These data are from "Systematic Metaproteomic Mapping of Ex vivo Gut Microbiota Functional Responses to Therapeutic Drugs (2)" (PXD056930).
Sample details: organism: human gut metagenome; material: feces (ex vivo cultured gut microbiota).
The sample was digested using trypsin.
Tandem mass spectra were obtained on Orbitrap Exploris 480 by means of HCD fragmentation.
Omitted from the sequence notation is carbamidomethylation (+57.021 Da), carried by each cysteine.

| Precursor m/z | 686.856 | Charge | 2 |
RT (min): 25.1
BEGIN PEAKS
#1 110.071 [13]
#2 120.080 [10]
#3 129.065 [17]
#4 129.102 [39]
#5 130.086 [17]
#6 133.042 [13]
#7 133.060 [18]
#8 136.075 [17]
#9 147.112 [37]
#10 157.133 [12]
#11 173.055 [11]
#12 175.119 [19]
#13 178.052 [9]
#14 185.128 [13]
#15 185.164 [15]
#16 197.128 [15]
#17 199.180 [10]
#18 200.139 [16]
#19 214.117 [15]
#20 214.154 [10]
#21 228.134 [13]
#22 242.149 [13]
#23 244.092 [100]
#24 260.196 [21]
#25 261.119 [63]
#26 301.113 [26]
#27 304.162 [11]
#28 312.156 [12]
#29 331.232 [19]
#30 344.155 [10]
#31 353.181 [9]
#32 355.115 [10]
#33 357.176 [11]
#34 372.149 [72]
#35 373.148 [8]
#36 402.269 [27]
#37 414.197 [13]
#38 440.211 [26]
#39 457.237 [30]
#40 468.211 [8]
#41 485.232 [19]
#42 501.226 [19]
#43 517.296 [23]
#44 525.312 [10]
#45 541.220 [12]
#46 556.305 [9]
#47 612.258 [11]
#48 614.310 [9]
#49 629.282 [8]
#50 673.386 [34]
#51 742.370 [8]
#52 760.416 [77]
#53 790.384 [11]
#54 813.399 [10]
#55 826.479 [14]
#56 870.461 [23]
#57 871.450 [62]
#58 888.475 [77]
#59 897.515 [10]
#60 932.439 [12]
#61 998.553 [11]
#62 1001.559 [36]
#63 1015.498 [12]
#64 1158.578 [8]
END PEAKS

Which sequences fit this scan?
AGDQIQSGVDAAIK, probability 0.99

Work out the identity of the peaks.
129.07 (b2) | 129.10 (y1-18) | 130.09 (y1-17) | 147.11 (y1) | 157.13 (internal AI-28) | 173.06 (internal GD) | 185.13 (internal AI) | 214.15 (internal QI-28) | 242.15 (internal QI) | 244.09 (b3) | 260.20 (y2) | 301.11 (internal GDQ) | 331.23 (y3) | 344.16 (a4) | 357.18 (internal DQI) | 372.15 (b4) | 402.27 (y4) | 414.20 (internal GDQI) | 457.24 (a5) | 468.21 (b5-17) | 485.23 (b5) | 517.30 (y5) | 556.31 (y11-18(2+)) | 614.31 (y12-17(2+)) | 673.39 (y7) | 760.42 (y8) | 870.46 (y9-18) | 871.45 (y9-17) | 888.48 (y9) | 1001.56 (y10)
Further peaks fit a co-eluting peptide: VLCTATVTPGVPR [z=2] - 175.12 (y1) | 525.31 (y5) | 826.48 (y8) | 897.52 (y9) | 998.55 (y10)